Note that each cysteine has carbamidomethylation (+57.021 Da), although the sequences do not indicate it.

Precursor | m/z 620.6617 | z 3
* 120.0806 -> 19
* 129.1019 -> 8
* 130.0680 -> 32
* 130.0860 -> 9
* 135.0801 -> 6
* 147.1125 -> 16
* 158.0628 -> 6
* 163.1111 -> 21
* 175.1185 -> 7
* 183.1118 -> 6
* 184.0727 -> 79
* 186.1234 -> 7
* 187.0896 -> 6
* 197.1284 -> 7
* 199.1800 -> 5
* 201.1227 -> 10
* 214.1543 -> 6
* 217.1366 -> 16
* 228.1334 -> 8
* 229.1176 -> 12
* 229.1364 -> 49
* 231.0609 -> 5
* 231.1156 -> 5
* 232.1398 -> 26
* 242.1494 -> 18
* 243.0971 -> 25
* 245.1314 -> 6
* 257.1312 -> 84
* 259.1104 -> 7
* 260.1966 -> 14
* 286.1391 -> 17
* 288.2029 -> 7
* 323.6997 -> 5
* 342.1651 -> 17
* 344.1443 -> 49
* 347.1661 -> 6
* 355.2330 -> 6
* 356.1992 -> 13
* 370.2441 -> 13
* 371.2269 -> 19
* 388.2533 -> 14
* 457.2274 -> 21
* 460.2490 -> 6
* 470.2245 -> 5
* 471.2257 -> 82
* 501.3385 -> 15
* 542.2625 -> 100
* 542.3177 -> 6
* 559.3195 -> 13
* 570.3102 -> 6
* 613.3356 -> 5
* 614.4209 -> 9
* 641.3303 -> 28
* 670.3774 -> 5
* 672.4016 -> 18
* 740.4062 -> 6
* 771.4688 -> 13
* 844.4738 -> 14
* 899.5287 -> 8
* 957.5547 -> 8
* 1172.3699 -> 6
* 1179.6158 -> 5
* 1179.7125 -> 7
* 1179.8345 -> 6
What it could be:
#1 (+26)-MVVDAVMMLDDLLQLK	fairly confident, 90%
PTMs: an acetaldehyde adduct on the N-terminus | Monoisotopic mass: 1858.9607 Da | Precursor error: +1.4 ppm | Share of listed intensity explained: 65% | Bond coverage: 13 of 15 | Protein match: T-complex protein 1 subunit eta (CCT7, Q99832) | Position in protein: 178-193 | Observed mass: 1858.963 Da | Order not shown by the fragments: none
Labelled peaks: 147.1125 [y1], 260.1966 [y2], 388.2533 [y3], 501.3385 [y4], 614.4209 [y5], 844.4738 [y7], 957.5547 [y8], 158.0628 [b1], 257.1312 [b2], 356.1992 [b3], 471.2257 [b4], 542.2625 [b5], 641.3303 [b6], 129.1019 [y1-H2O], 130.0860 [y1-NH3], 370.2441 [y3-H2O], 371.2269 [y3-NH3], 130.0680 [a1], 229.1364 [a2], 613.3356 [a6], 201.1227 [internal LD-CO], 214.1543 [internal LQ-CO], 217.1366 [internal ML-CO], 229.1176 [internal LD], 231.0609 [internal DD], 231.1156 [internal VM], 242.1494 [internal LQ], 245.1314 [internal ML], 286.1391 [internal VDA], 344.1443 [internal LDD], 355.2330 [internal LLQ], 457.2274 [internal LDDL]

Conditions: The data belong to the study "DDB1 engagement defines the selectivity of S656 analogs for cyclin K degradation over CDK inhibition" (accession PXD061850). The biological source of the sample is Homo sapiens. Experimental condition: strain: OCI-AML5; material: cells. The protein sample was treated with trypsin for digestion. Mass spectrometer Q Exactive HF, fragmentation HCD.